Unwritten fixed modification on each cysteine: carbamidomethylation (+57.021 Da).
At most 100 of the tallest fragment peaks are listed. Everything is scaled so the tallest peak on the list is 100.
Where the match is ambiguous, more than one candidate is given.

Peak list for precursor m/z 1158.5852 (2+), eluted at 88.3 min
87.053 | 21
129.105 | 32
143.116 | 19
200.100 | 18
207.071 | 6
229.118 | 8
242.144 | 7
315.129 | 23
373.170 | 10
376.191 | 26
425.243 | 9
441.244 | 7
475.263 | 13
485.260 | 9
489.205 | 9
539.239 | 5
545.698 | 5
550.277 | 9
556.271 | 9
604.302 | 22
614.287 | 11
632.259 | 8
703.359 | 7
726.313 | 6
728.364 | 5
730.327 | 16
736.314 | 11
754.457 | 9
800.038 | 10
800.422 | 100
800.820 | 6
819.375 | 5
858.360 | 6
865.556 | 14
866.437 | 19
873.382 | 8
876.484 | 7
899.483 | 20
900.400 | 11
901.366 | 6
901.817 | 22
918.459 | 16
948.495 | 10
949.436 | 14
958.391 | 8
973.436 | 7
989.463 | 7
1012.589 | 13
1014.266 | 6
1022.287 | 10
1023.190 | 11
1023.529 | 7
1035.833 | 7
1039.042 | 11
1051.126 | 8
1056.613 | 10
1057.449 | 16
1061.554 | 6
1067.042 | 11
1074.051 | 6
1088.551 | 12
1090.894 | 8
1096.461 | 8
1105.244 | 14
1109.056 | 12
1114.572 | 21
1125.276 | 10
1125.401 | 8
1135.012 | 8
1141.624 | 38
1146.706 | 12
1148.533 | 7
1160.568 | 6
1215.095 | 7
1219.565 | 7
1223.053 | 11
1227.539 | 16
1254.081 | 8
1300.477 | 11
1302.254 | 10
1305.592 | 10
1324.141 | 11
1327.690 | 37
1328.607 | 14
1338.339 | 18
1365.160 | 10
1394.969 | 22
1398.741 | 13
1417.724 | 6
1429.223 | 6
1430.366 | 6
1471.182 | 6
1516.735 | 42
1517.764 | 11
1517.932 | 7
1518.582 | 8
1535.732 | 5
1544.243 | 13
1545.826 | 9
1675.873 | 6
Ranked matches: {"GIAAQDSGAFAWEIVPVEVSGGR": 0.99}
Mods: none | Monoisotopic mass: 2315.1546 Da | Precursor error: +0.5 ppm | Share of listed intensity explained: 34% | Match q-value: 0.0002 | Stretches of unproven order: G1-Q5, S7-A9, S20-R23
Fragment matches: a2 = 143.116; internal AQD = 315.129; internal EVSG = 373.170; y4 = 376.191; b5 = 441.244; y5 = 475.263; b6-NH3 = 539.239; b6 = 556.271; y6 = 604.302; y7 = 703.359; y8 = 800.422; y9 = 899.483; b11 = 989.463; y10 = 1012.589; y11 = 1141.624; y12 = 1327.690; y13 = 1398.741; b15 = 1516.735; y14 = 1545.826

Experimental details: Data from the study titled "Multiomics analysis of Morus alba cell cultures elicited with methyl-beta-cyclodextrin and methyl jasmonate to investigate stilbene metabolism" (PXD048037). organism=Morus alba. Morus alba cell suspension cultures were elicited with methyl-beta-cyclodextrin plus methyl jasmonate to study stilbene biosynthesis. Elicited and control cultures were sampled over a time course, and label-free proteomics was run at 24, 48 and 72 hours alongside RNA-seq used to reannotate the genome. Sample conditions: material: suspension culture cells; extract: total protein, phenol extraction, tryptic digest; time: 48 h. The proteins had been digested by trypsin. Spectra were acquired by CID fragmentation; the instrument was 6550 iFunnel Q-TOF LC/MS.